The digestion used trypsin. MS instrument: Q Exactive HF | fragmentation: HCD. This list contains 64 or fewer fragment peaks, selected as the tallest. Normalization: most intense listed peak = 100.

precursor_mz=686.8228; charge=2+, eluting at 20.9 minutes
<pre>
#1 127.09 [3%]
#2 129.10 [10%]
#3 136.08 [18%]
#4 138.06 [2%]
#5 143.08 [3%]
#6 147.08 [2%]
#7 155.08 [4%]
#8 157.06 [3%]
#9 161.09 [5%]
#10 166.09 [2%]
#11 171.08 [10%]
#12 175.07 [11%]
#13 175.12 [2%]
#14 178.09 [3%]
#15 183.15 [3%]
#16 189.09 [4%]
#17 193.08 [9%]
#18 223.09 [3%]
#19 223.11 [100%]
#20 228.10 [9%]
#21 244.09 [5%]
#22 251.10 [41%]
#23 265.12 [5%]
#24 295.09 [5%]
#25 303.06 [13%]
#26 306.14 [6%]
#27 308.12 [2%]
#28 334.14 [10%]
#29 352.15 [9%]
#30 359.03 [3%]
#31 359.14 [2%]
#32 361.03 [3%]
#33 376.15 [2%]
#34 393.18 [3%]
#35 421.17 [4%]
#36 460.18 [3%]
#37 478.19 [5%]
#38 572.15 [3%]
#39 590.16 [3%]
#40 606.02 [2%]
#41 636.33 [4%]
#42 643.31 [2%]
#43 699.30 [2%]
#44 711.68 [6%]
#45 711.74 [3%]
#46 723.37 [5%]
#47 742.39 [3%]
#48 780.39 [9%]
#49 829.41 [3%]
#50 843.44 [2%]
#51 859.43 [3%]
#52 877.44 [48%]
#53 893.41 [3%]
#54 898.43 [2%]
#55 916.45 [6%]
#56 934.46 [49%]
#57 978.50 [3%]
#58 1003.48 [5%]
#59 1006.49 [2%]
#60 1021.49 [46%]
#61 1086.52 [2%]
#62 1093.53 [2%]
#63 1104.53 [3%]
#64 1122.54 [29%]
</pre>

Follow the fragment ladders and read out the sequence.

The neutral mass calculated from the precursor m/z 686.8228 and charge 2+ is 1371.631 Da.

y series, read from the C-terminus, starting from water plus a proton (19.018):
y2 193.08: +174.06 = a gap that fits A + C, or S + S (order open)
y(n) 636.33: +443.25 = an unread stretch
y(n) 723.37: +87.04 = S
y(n) 780.39: +57.02 = G
y(n) 877.44: +97.05 = P
y(n) 934.46: +57.02 = G
y(n) 1021.49: +87.03 = S
y(n) 1122.54: +101.05 = T
Delta mass, final y ion to intact peptide (MH+): 250.10 = a gap that fits S + Y (order open)

With a proton (1.007) as the starting point, the b ladder from the N-terminus reads:
b2 251.10: +250.09 = a gap that fits C + F, or S + Y (order open)
b3 352.15: +101.05 = T
b(n) 893.41: +541.26 = an unread stretch
b(n) 1006.49: +113.08 = L/I
b(n) 1093.53: +87.04 = S
From the last b ion up to MH+ less water: 261.10 = a gap that fits F + N, or M(+15.99) + N (order open)

From b 893.41, y 636.33 and the neutral mass: 156.09 = R
From b 1093.53, y 193.08 and the neutral mass: 87.04 = S

From these steps alone: <250.09>TSGPGSRLSS<174.06>. Each L may be isoleucine.

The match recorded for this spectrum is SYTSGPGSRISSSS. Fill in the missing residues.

Gap 250.09 -> SY (250.095)
Gap 174.06 -> SS (174.064)
The whole peptide comes to 1371.627 Da, against 1371.631 measured.

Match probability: 99%
Peak assignments:
127.09 internal-GP-28
136.08 immonium Y
155.08 internal-GP
161.09 internal-TS-28
171.08 internal-TS-18
175.07 y_2-18
189.09 internal-TS
193.08 y_2
223.11 a_2
251.10 b_2
265.12 internal-YT
334.14 b_3-18
352.15 b_3
421.17 b_4-18
478.19 b_5-18
636.33 y_6
723.37 y_7
780.39 y_8
859.43 y_9-18
877.44 y_9
893.41 b_9
916.45 y_10-18
934.46 y_10
978.50 a_10
1003.48 y_11-18
1006.49 b_10
1021.49 y_11
1093.53 b_11
1104.53 y_12-18
1122.54 y_12